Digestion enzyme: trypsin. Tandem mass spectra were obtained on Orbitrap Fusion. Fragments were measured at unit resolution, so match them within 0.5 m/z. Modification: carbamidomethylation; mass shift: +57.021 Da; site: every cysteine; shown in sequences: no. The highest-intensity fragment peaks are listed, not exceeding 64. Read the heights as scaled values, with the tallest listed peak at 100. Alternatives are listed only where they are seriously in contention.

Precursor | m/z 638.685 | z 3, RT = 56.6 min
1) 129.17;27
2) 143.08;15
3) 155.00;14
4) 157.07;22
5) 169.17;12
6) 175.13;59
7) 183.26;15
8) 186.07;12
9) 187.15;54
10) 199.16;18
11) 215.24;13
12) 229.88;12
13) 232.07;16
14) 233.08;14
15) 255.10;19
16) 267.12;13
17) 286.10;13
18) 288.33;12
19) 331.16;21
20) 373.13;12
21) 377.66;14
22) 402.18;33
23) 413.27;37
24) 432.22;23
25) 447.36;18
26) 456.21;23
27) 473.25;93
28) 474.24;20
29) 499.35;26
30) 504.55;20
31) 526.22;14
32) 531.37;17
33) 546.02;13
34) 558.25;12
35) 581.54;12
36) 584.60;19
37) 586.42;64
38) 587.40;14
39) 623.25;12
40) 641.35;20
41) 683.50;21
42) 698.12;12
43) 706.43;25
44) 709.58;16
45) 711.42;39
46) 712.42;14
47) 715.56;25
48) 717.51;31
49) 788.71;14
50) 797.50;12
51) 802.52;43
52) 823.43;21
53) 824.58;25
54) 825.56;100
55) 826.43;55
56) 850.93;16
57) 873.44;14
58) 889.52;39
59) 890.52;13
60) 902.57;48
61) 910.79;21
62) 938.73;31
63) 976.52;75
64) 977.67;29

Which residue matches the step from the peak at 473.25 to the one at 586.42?
The spacing of 113.17 matches leucine or isoleucine (L/I), whose residue mass is 113.08.

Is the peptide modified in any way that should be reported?
None.

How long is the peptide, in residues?
19 residues.

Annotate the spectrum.
y1 = 175.13 | y3 = 331.16 | y4 = 402.18 | y5 = 473.25 | y6 = 586.42 | y7 = 715.56 | y8 = 802.52 | y9 = 889.52 | y10 = 976.52 | b7 = 711.42 | b8 = 825.56 | b8++ = 413.27 | a5 = 499.35 | a7 = 683.50 | a8 = 797.50 | y5 iso1 = 474.24 | y6 iso1 = 587.40 | b7 iso1 = 712.42 | b8 iso1 = 826.43 | y9 iso1 = 890.52 | y10 iso1 = 977.67

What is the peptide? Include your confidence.
AIRGELANLSSSEIAAGVR
Confidence: secure, 99%
Runners-up: none close

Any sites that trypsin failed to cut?
1 skipped, after R3.

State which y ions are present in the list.
y1, y3, y4, y5, y6, y7, y8, y9 and y10.

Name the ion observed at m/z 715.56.
The identity of the m/z 715.56 peak is y7: the last 7 residues (EIAAGVR), charge 1+.

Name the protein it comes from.
Triosephosphate isomerase (tpiA, A0QWW4), residues 194 to 212.